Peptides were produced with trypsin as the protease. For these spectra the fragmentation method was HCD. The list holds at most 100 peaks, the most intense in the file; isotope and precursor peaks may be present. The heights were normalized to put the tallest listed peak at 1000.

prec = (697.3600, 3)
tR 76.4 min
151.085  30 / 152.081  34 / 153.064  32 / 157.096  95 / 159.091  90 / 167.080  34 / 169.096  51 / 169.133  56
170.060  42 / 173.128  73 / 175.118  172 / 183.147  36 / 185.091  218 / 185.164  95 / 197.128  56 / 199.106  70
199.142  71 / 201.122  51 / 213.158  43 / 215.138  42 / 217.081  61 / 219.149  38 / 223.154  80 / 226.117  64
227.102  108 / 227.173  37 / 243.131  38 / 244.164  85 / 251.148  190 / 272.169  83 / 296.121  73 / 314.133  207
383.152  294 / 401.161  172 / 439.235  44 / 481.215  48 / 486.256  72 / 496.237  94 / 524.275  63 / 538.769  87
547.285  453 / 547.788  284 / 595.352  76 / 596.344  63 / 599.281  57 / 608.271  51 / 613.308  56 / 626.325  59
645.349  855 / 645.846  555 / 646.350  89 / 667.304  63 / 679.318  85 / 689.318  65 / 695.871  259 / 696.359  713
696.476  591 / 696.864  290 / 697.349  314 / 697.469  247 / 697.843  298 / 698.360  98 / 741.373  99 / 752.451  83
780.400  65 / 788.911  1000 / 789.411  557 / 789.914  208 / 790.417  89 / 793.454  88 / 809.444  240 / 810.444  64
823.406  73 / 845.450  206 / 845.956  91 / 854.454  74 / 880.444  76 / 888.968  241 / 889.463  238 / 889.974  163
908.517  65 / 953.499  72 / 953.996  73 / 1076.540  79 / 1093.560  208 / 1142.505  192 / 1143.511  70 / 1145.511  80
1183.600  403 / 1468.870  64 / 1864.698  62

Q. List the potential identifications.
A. SPESIWTPVPEDQVPRPR (0.99)

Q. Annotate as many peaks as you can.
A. 157.10 a2, 159.09 imm(W), 167.08 b2-H2O, 169.13 int(PV-CO), 173.13 int(SI-CO), 175.12 y1, 185.09 b2, 197.13 int(PV), 199.11 int(TP), 201.12 int(SI), 217.08 int(ES), 227.10 int(PE), 272.17 y2, 296.12 b3-H2O, 314.13 b3, 383.15 b4-H2O, 401.16 b4, 496.24 b5-H2O, 538.77 y9-NH3++, 547.29 y9++, 547.79 y9++ isotope, 645.35 y11++, 645.85 y11++ isotope, 646.35 y11++ 2nd isotope, 752.45 y6, 780.40 y13-NH3++, 788.91 y13++, 789.41 y13++ isotope, 789.91 y13++ 2nd isotope, 790.42 y13++ 3rd isotope, 845.45 y14++, 845.96 y14++ isotope, 880.44 y15-NH3++, 888.97 y15++, 889.46 y15++ isotope, 953.50 y16++, 954.00 y16++ isotope, 1076.54 b10-H2O, 1093.56 y9

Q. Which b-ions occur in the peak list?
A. b2, b3 and b4.